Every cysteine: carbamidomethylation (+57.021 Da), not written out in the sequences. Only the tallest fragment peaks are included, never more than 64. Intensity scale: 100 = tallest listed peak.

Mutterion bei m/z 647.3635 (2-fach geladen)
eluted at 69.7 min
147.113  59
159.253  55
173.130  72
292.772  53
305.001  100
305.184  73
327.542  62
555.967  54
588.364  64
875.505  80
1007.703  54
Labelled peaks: y(1)+ = 147.113, a(2)+ = 173.130, y(3)+ = 305.184, y(6)+ = 588.364, y(8)+ = 875.505
Proposed sequence: VTFATWAIVTGK
Confidence: very likely
Elemental formula: C62H96N14O16 | Monoisotopic mass: 1292.7129 Da | Mass error: -0.3 ppm | Bonds covered: 4 of 11 | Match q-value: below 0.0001 | Precursor neutral mass: 1292.712 Da

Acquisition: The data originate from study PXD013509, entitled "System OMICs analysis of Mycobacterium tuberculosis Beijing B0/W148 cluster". Biological source: Mycobacterium tuberculosis. The digest was prepared with trypsin. For these measurements the instrument was Q Exactive.